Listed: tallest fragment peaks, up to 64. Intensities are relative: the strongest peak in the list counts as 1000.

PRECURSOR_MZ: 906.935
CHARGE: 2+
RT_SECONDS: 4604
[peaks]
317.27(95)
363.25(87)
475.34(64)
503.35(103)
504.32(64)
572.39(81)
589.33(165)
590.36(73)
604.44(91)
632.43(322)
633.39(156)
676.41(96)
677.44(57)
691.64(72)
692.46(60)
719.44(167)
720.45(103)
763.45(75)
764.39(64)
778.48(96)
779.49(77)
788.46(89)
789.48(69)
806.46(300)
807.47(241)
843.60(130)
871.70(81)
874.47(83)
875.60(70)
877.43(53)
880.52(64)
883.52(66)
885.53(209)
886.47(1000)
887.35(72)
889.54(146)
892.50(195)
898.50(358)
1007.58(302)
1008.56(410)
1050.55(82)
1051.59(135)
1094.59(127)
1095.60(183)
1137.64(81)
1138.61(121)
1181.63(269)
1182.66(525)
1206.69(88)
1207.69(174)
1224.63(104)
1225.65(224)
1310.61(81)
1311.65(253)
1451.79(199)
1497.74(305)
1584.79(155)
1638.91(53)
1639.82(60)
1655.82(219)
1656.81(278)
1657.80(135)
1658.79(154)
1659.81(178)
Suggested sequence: (tmt)-SWESSPFSSPETSR - 0.99
Mods: a TMT 6/10/11-plex tag on the N-terminus; Matched intensity: 36%; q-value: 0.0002; Source protein: Mitochondrial fission regulator 2 (MTFR2, Q6P444); Protein positions: 335-348; Neutral mass: 1811.855 Da
Fragment annotation:
  632.43 b3
  1007.58 y9
  806.46 b5
  1181.63 y11
  885.53 b6-H2O
  892.50 y8-H2O
  719.44 b4
  589.33 y5
  633.39 b3 iso1
  1094.59 y10
  1224.63 b9
  720.45 b4 iso1
  503.35 b2
  676.41 y6
  778.48 a5
  317.27 b1
  604.44 a3
  788.46 b5-H2O
  1206.69 b9-H2O
  363.25 y3
  1050.55 b7
  1310.61 y12
  572.39 y5-NH3
  1137.64 b8
  763.45 y7
  590.36 y5 iso1
  1639.82 b13 iso1
  1638.91 b13

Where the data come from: Organism(s): Homo sapiens. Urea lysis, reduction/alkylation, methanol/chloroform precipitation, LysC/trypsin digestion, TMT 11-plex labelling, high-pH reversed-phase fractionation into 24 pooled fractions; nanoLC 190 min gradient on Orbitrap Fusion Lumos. The sample: run type: fraction series; strain: Jurkat; material: cells; health: T-cell acute lymphoblastic leukemia cell line; time: 4 hours; tmt channels: vehicle (DMSO) x3, ALV1 1 µM, ALV2 1 µM; fraction: 16. Protein cleavage by trypsin. MS/MS on Orbitrap Fusion Lumos, fragmentation by CID. Fragment m/z values are accurate only to about 0.5.